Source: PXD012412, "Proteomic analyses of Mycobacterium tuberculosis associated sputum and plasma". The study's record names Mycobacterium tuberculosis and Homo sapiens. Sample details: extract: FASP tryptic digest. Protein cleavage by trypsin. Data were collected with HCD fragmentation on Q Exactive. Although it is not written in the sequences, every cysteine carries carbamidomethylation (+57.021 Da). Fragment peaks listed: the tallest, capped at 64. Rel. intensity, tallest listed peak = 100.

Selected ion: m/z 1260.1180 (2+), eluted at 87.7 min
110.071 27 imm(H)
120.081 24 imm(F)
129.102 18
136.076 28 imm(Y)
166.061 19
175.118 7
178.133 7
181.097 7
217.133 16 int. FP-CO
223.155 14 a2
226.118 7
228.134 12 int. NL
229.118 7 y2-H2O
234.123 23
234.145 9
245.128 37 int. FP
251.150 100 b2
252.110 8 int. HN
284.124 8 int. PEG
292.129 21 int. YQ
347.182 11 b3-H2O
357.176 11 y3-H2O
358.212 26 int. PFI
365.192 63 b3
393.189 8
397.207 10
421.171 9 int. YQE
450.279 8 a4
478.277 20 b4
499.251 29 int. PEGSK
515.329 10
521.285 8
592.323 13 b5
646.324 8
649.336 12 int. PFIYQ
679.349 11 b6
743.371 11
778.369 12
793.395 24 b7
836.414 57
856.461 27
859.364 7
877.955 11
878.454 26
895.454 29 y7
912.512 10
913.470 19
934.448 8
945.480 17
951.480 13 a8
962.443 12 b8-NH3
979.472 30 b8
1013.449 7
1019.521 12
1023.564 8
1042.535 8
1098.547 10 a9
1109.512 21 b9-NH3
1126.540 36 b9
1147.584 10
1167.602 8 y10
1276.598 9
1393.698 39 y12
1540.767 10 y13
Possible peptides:
#1 LHNLNSNWFPEGSKPFIYQEV	firm, 99%
Mods: none
Molecular formula: C118H167N29O33
Calculated mass: 2518.2281 Da
Precursor mass error: -2.6 ppm
Share of listed intensity explained: 65%
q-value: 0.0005
Protein's organism: Homo sapiens
Precursor neutral mass: 2518.221 Da
Termini: one end was not made by the enzyme